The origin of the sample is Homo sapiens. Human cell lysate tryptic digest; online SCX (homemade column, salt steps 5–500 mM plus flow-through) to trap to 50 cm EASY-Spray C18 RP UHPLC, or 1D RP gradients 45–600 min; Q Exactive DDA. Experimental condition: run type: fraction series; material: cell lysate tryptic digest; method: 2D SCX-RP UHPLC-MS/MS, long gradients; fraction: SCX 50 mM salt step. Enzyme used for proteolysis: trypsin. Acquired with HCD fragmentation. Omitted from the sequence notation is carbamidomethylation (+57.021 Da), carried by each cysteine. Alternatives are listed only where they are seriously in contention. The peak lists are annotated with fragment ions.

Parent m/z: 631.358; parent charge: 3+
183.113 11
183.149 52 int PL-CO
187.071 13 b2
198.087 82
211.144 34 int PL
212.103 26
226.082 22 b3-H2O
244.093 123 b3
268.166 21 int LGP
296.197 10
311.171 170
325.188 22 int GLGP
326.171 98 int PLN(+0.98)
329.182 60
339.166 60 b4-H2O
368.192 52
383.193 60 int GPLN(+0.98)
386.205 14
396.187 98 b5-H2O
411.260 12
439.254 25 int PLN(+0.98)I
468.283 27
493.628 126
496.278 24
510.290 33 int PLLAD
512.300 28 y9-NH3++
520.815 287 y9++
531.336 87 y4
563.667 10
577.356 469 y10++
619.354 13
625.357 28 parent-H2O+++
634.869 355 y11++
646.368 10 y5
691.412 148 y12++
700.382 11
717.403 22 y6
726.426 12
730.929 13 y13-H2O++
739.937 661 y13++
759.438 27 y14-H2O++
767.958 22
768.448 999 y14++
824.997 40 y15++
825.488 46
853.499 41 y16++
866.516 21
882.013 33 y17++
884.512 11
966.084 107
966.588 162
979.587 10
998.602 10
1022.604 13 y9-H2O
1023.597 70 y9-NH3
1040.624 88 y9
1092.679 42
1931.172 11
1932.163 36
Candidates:
1. EGGLGPLN(+0.98)IPLLADVTRR (confidence 99%)
Explained intensity: 78%
Bonds covered: 12 of 17
Species: Homo sapiens
Observed mass: 1891.052 Da